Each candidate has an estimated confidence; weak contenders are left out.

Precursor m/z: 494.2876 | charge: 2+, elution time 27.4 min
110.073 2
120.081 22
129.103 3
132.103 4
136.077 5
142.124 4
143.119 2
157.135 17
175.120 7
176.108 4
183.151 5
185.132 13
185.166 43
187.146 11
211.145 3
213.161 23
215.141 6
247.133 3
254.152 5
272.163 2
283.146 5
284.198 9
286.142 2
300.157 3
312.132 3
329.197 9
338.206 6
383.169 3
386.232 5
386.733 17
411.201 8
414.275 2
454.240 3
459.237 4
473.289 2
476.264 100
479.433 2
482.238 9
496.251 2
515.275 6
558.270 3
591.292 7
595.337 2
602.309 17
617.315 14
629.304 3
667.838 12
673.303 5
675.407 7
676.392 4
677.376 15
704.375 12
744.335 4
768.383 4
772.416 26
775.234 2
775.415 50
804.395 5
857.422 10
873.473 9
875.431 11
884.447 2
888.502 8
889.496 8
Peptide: VLALDPGFR (0.99)
Formula: C46H74N12O12; Calculated monoisotopic mass: 986.5549 Da; Share of listed intensity explained: 46%; Bonds covered: 6 of 8; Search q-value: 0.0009; Order not fixed by the main ion series: P6-F8
Marked peaks: imm F 120.081, y1 175.120, a2 185.166, b2 213.161, b3 284.198, ALD internal 300.157, y4-NH3 459.237, y4 476.264, y5 591.292, y6 704.375, y7 775.415, y8 888.502

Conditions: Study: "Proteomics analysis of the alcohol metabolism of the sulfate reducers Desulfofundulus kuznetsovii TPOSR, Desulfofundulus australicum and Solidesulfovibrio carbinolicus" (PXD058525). Experimental condition: material: cells; genotype: wild type; treatment: electron donor: ethanol; dose: 20 mM; medium: sulfate basal medium with cobalt and vitamin B12; time: mid-exponential phase. The proteins had been digested by trypsin. Instrument: Orbitrap Exploris 480, HCD.